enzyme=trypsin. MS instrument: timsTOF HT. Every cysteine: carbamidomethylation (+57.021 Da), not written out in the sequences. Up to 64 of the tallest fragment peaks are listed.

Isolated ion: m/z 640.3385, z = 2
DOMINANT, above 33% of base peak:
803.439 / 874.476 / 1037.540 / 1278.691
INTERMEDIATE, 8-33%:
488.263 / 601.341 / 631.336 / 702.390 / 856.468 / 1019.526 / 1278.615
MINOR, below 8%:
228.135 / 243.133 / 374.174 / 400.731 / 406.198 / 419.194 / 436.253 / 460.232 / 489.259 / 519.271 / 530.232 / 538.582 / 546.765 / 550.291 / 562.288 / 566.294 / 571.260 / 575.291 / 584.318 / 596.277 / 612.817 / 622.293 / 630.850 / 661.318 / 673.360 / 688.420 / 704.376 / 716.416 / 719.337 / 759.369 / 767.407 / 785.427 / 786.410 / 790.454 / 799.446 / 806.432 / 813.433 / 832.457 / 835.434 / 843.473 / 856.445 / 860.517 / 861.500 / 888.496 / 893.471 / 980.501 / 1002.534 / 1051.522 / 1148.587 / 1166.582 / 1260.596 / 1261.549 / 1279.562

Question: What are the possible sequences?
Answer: LEYATTLQNAR
Assignment confidence: high

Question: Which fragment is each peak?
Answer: y4 488.263, y5 601.341, y6 702.390, y7 803.439, y8 874.476, y9 1037.540, y9^2 519.271, y10 1166.582, b2 243.133, b3 406.198, y5-NH3 584.318, y7-H2O 785.427, y7-NH3 786.410, y8-H2O 856.468, y9-H2O 1019.526, b6-H2O 661.318, parent-H2O^2 631.336
Likely interfering peptide: RVEFAITANEK (2+, m/z 639.35): y5 562.288, b8 888.496, y8 893.471, b9 1002.534